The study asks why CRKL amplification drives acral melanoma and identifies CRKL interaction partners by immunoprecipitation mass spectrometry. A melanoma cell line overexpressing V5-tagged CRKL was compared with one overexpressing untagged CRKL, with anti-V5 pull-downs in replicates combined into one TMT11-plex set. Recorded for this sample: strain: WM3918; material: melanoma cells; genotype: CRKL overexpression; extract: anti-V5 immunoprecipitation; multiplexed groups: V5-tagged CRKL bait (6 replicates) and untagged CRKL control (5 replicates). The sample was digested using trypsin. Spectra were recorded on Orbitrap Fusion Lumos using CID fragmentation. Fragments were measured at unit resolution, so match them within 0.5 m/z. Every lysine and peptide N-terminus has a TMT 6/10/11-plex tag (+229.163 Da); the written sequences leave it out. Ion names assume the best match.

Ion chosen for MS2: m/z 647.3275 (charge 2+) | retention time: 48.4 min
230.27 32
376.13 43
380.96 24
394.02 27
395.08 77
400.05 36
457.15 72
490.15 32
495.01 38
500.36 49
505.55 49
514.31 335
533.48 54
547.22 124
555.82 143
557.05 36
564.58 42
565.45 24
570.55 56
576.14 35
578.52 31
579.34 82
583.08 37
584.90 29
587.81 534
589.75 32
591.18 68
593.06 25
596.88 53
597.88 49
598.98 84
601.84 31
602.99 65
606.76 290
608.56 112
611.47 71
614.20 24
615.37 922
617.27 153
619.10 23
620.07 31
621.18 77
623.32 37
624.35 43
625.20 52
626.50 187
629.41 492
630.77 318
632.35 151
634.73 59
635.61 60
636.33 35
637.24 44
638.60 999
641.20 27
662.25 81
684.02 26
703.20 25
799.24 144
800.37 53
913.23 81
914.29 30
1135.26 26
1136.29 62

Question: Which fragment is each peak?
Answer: 380.96: y3; 490.15: b2; 495.01: y4; 514.31: b7^2; 587.81: b8^2; 591.18: b3; 614.20: y5-18; 632.35: y5; 638.60: precursor-18^2; 662.25: b4; 703.20: y6; 799.24: b5; 800.37: b5 iso1; 913.23: b6; 914.29: b6 iso1

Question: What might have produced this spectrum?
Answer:
1. LFTAHNNM[Oxidation]T, probability 0.99

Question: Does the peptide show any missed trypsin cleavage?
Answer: There are none.

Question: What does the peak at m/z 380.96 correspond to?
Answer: Identity of m/z 380.96: y3 - the last 3 residues (NMT), charge 1+.